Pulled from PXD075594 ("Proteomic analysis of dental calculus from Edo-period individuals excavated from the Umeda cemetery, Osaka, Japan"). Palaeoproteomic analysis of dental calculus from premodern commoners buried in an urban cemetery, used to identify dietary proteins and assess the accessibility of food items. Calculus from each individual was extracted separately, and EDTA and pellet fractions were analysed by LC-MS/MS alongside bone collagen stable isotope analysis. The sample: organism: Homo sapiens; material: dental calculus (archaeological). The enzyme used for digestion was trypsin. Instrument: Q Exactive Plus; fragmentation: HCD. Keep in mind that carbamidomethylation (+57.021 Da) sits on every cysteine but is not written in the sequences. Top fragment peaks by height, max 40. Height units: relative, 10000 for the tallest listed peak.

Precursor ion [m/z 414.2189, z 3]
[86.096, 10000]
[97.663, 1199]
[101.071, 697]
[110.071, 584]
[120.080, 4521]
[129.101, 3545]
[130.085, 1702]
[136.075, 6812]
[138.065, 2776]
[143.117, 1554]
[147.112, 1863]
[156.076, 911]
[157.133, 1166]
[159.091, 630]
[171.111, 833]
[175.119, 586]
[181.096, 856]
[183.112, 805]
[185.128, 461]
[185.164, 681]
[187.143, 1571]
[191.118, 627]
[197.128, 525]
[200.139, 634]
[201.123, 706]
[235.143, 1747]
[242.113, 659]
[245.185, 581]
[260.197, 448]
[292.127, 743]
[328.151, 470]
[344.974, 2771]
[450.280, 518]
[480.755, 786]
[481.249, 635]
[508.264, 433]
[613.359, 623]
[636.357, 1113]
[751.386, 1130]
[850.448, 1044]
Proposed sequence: VYQVN[+0.9840]WFRK
Match probability: 98%
Molecular formula: C60H85N15O14
Theoretical neutral mass: 1239.6400 Da
Mass error: -4.2 ppm
Share of listed intensity explained: 43%
Bonds covered: 5 of 8
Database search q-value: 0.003
Neutral mass: 1239.635 Da
Order not shown by the fragments: V1-Q3, F7-R8
Marked peaks: 136.075: Y immonium, 120.080: F immonium, 129.101: y1-H2O, 147.112: y1, 235.143: a2, 130.085: y1-NH3, 751.386: y5, 636.357: y4, 850.448: y6, 101.071: Q immonium, 481.249: y7-NH3^2+, 159.091: W immonium, 450.280: y3